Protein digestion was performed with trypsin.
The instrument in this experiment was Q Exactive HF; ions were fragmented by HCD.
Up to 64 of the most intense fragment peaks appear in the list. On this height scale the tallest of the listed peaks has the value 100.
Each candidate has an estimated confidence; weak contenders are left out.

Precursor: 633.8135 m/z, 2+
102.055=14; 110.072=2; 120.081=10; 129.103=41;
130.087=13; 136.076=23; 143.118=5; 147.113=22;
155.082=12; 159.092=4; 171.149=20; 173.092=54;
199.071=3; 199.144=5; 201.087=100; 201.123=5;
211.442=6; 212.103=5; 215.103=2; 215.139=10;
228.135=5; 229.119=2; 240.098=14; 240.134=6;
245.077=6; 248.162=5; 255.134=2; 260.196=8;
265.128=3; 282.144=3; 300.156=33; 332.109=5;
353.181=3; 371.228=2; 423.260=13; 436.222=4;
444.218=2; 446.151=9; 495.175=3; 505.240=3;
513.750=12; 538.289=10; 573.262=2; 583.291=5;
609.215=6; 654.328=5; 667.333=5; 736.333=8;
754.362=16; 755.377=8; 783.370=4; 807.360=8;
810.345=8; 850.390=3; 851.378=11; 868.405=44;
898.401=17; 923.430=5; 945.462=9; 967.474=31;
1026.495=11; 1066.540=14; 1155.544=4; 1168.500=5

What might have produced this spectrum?
AEVVNSEDYLK
Confidence: 99%

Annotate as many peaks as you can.
147.113 -> y1, 260.196 -> y2, 423.260 -> y3, 538.289 -> y4, 667.333 -> y5, 754.362 -> y6, 868.405 -> y7, 967.474 -> y8, 1066.540 -> y9, 201.087 -> b2, 300.156 -> b3, 129.103 -> y1-H2O, 130.087 -> y1-NH3, 850.390 -> y7-H2O, 851.378 -> y7-NH3, 282.144 -> b3-H2O, 173.092 -> a2, 171.149 -> internal-VV-CO, 199.144 -> internal-VV, 201.123 -> internal-EV-CO, 229.119 -> internal-EV, 245.077 -> internal-ED, 332.109 -> internal-SED, 446.151 -> internal-NSED, 495.175 -> internal-SEDY, 102.055 -> imm E, 136.076 -> imm Y

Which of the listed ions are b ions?
b2 and b3.

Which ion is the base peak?
It is b2 at m/z 201.087: the first 2 residues (AE), charge 1+.